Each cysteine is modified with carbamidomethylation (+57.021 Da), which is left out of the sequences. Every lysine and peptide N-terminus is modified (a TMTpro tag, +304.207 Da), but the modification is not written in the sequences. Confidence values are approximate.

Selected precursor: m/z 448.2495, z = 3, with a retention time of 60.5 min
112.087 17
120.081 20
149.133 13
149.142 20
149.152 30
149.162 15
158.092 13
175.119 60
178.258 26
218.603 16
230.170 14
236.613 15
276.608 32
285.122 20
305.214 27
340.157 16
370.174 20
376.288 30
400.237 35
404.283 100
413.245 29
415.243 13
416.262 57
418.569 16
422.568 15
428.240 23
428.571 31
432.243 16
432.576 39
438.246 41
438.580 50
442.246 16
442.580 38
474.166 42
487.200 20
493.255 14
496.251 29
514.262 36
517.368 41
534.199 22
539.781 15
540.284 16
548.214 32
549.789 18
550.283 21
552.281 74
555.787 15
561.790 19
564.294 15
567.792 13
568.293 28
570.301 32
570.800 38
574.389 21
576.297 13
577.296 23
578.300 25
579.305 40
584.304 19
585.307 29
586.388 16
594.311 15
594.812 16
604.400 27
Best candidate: VLSIGDGIAR + a calcium ion in place of two protons (+37.947 Da) (site open) (0.90)
Precursor neutral mass: 1341.727 Da
Matched peaks: imm R-NH3 at 112.09 | y1-NH3 at 158.09 | y1 at 175.12 | y5-NH3^2 at 276.61 | y5^2 at 285.12 | intact tag at 305.21 | y7^2 at 370.17 | a1 at 376.29 | b1 at 404.28 | y4 at 416.26 | prec-H2O^3 at 442.25 | b2 at 517.37 | b3-H2O at 586.39 | b3 at 604.40

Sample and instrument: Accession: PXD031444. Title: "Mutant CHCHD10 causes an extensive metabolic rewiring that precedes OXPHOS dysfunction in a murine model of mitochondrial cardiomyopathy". Sample origin: Mus musculus. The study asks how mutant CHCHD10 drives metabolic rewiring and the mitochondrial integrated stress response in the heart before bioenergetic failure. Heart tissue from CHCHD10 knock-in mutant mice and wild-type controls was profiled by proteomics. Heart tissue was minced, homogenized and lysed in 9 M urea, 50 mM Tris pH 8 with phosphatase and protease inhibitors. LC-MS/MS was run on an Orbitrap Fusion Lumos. Experimental condition: material: heart. The digesting enzyme was trypsin. The mass spectrometer used was Orbitrap Fusion Lumos, with HCD as the fragmentation method.